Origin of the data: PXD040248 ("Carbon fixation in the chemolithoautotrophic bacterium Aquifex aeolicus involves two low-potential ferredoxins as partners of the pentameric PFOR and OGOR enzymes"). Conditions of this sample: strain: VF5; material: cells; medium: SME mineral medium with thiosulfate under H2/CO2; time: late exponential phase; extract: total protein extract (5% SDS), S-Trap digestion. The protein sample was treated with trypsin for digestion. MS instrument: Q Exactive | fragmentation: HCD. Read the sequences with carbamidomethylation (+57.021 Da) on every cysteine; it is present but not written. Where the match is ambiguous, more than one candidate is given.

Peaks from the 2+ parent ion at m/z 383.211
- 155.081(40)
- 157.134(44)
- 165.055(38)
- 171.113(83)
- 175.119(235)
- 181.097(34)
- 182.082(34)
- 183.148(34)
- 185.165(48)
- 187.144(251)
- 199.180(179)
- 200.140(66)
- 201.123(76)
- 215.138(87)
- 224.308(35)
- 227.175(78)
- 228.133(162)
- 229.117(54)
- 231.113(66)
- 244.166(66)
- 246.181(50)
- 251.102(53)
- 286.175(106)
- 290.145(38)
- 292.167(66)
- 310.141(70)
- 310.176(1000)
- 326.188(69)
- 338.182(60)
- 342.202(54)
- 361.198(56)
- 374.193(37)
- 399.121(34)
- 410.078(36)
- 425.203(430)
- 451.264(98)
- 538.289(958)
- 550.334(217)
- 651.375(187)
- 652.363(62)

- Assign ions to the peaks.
  y2 at 310.18 | y3 at 425.20 | y4 at 538.29 | y5 at 651.38 | y5++ at 326.19 | b3 at 228.13 | y2-H2O at 292.17 | a3 at 200.14 | int. GL at 171.11 | int. LL-CO at 199.18 | int. LD-CO at 201.12 | int. LL at 227.18 | int. LD at 229.12 | int. LLD at 342.20

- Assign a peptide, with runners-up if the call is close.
  1. GGLLDYK (99%)

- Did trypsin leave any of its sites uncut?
  None were missed.

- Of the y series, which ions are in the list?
  y2, y3, y4 and y5.

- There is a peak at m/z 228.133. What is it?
  The peak at m/z 228.133 is assigned to b3, which represents the first 3 residues (GGL), charge 1+.

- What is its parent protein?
  Large ribosomal subunit protein uL10 (rplJ, O67760), residues 132 to 138.